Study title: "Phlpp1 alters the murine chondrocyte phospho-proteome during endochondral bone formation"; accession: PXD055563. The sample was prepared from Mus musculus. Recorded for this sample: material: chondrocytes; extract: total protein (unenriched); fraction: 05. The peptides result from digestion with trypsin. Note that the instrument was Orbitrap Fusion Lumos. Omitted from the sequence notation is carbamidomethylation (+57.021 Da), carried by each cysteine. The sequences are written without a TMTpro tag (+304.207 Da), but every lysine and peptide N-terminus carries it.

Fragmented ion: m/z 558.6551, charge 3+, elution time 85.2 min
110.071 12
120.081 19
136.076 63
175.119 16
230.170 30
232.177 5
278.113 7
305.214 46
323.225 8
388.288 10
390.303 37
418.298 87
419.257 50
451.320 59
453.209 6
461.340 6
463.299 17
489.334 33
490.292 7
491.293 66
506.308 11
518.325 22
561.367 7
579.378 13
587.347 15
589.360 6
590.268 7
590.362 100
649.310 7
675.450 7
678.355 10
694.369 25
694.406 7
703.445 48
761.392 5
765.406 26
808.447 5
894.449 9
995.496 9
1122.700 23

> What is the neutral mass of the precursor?
In daltons, 1672.943, from (m/z − 1.00728) × 3.

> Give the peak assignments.
136.076 immonium Y, 278.113 YN internal, 305.214 tag ion, 451.320 y_1, 463.299 a_1, 491.293 b_1, 561.367 y_2-H2O, 579.378 y_2, 590.362 b_2, 675.450 a_3, 694.406 y_3, 703.445 b_3, 808.447 y_4

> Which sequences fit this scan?
WVIYNDQK
Probability correct: 99%

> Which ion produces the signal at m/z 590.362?
The ion b_2 accounts for m/z 590.362: the first 2 residues (WV), charge 1+.

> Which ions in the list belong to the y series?
y1, y2, y3 and y4.